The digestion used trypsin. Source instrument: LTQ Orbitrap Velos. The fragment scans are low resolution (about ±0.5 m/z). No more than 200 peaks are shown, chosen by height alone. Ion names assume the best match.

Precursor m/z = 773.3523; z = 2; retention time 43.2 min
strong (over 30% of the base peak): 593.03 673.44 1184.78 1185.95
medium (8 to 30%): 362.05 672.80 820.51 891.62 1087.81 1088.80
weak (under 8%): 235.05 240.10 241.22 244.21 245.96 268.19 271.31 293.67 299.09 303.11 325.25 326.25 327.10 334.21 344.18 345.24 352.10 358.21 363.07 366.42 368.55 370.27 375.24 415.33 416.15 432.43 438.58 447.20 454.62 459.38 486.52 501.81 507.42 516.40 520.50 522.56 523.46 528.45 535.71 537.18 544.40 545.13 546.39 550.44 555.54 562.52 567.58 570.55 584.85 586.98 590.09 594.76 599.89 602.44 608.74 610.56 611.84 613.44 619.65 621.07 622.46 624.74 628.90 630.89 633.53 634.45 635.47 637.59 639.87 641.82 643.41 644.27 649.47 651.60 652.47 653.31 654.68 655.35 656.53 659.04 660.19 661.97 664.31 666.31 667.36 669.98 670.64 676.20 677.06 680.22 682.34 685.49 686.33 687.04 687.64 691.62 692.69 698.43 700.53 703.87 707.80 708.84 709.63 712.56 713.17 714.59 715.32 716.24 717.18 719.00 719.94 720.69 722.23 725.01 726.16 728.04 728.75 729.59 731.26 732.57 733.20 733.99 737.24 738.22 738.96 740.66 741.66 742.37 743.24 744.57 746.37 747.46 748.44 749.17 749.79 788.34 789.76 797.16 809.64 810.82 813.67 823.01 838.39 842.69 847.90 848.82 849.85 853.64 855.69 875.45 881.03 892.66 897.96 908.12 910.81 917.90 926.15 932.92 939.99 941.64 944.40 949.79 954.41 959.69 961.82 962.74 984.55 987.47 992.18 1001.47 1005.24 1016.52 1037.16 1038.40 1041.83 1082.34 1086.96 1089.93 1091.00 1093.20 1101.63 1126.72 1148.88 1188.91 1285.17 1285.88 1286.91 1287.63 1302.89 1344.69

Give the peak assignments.
244.21 -> y2+, 562.52 -> y5+, 691.62 -> y6+, 820.51 -> y7+, 891.62 -> y8+, 1087.81 -> y10+, 1184.78 -> y11+, 593.03 -> y11++, 1344.69 -> y12+, 672.80 -> y12++, 362.05 -> b3+, 655.35 -> b6+, 344.18 -> b3-H2O+, 345.24 -> b3-NH3+, 363.07 -> b3+ isotope, 656.53 -> b6+ isotope, 892.66 -> y8+ isotope, 1185.95 -> y11+ isotope

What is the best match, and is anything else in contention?
NSC(+57.02)PPVAEEFGNPK, probability 0.99